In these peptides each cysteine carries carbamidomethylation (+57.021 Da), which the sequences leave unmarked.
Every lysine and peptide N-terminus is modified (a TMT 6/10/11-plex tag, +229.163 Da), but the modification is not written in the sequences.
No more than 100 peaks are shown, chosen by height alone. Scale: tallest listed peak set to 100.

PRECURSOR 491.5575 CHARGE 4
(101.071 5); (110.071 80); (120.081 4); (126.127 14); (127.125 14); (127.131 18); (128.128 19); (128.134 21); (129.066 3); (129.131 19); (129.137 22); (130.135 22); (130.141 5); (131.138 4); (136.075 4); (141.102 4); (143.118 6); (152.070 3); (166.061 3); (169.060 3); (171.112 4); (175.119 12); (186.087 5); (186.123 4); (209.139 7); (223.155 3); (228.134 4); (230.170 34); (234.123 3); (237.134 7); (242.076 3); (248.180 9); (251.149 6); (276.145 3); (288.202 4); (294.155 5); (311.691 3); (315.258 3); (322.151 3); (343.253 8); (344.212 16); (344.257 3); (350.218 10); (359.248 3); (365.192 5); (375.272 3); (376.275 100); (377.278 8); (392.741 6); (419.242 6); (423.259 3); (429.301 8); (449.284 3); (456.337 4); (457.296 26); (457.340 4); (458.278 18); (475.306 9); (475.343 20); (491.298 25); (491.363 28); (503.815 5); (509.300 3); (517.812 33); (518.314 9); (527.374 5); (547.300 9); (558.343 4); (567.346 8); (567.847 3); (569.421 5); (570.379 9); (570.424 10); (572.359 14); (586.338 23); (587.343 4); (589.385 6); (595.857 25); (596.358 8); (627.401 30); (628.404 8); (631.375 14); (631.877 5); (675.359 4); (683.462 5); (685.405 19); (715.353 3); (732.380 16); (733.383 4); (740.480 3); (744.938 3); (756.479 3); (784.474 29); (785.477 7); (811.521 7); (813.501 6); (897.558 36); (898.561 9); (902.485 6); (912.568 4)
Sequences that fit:
  LDQVVIHVGALNVK (confidence 0.99)
Mods: only the fixed ones
Molecular formula: C84[13C]8H157N21[15N]2O23
Calculated mass: 1962.2032 Da
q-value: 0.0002
Protein: N-acetylneuraminate lyase (Npl, Q9DCJ9)
Residues: 78-91
Precursor neutral mass: 1962.201 Da
Order not fixed by the main ion series: none
Explained peaks: [(101.071, "Imm-Q"), (110.071, "Imm-H"), (126.127, "reporter ion"), (127.125, "reporter ion"), (127.131, "reporter ion"), (128.128, "reporter ion"), (128.134, "reporter ion"), (129.066, "int. GA"), (129.131, "reporter ion"), (129.137, "reporter ion"), (130.135, "reporter ion"), (130.141, "reporter ion"), (131.138, "reporter ion"), (209.139, "int. HV-CO"), (223.155, "int. IH-CO"), (228.134, "int. QV"), (230.170, "intact tag"), (237.134, "int. HV"), (251.149, "int. IH"), (294.155, "int. HVG"), (315.258, "a(1)"), (343.253, "b(1)"), (344.257, "b(1) iso1"), (350.218, "int. VIH"), (359.248, "y(1)-NH3"), (365.192, "int. HVGA"), (376.275, "y(1)"), (377.278, "y(1) iso1"), (449.284, "int. VVIH"), (458.278, "b(2)"), (475.343, "y(2)"), (509.300, "b(7)-NH3(2+)"), (517.812, "b(7)(2+)"), (518.314, "b(7)(2+) iso1"), (558.343, "a(3)"), (567.346, "b(8)(2+)"), (567.847, "b(8)(2+) iso1"), (572.359, "y(3)-NH3"), (586.338, "b(3)"), (587.343, "b(3) iso1"), (589.385, "y(3)"), (595.857, "b(9)(2+)"), (596.358, "b(9)(2+) iso1"), (631.375, "b(10)(2+)"), (631.877, "b(10)(2+) iso1"), (685.405, "b(4)"), (744.938, "b(12)(2+)"), (756.479, "y(5)-NH3"), (784.474, "b(5)"), (785.477, "b(5) iso1"), (813.501, "y(6)-NH3"), (897.558, "b(6)"), (898.561, "b(6) iso1"), (912.568, "y(7)-NH3")]
Probable co-eluting peptide: NLLGLGQQMLR [z=3] - y(1) 175.119, y(2) 288.202, y(3) 419.242, b(2) 457.296, y(4) 547.300, b(3) 570.379, b(4) 627.401, y(5) 675.359, y(6) 732.380, b(5) 740.480, y(8) 902.485

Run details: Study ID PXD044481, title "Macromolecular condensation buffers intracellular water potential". The material is from Mus musculus. Recorded for this sample: material: primary lung fibroblasts; tmt channels: control, hypoosmotic, hyperosmotic, low temperature, high temperature (duplicates) mixed in one run. Protease: trypsin. Acquired on Q Exactive with HCD.